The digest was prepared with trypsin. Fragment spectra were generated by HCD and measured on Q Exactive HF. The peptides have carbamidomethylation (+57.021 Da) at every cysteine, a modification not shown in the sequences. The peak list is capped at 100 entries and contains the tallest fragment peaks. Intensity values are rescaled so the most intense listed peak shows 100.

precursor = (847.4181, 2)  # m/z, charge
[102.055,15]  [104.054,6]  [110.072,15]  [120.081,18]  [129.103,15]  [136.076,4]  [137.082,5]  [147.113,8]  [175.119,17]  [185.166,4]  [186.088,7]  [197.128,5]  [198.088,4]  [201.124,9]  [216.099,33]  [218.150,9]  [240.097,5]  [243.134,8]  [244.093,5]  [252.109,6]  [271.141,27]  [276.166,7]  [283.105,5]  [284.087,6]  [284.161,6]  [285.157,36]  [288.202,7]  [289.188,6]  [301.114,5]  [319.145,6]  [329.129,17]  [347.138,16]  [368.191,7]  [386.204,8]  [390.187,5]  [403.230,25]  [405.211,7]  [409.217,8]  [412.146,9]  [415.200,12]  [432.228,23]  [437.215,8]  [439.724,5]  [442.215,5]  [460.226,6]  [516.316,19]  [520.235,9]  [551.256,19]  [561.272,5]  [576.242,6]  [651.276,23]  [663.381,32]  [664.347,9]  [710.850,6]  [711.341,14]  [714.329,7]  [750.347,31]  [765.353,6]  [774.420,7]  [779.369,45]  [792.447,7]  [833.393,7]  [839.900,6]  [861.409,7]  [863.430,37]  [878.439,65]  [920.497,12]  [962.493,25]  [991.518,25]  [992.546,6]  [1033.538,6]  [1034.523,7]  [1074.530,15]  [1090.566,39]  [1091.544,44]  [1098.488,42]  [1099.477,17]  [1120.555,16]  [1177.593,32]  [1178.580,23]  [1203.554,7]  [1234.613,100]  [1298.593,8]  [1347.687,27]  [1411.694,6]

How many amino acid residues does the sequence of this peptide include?
Peptide length = 17 residues.

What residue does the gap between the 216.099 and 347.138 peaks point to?
The match is methionine (M): gap 131.039, residue mass 131.040.

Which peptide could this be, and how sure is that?
* AGSMLGSGAVIVMDETR (0.99)

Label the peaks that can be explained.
[(102.055, "imm. E"), (104.054, "imm. M"), (175.119, "y1"), (198.088, "b3-H2O"), (216.099, "b3"), (276.166, "y2"), (319.145, "a4"), (329.129, "b4-H2O"), (347.138, "b4"), (405.211, "y3"), (432.228, "a5"), (442.215, "b5-H2O"), (460.226, "b5"), (520.235, "y4"), (651.276, "y5"), (714.329, "b9-H2O"), (750.347, "y6"), (863.430, "y7"), (962.493, "y8"), (1033.538, "y9"), (1090.566, "y10"), (1177.593, "y11"), (1234.613, "y12"), (1347.687, "y13")]

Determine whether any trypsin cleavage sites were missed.
Count: 0.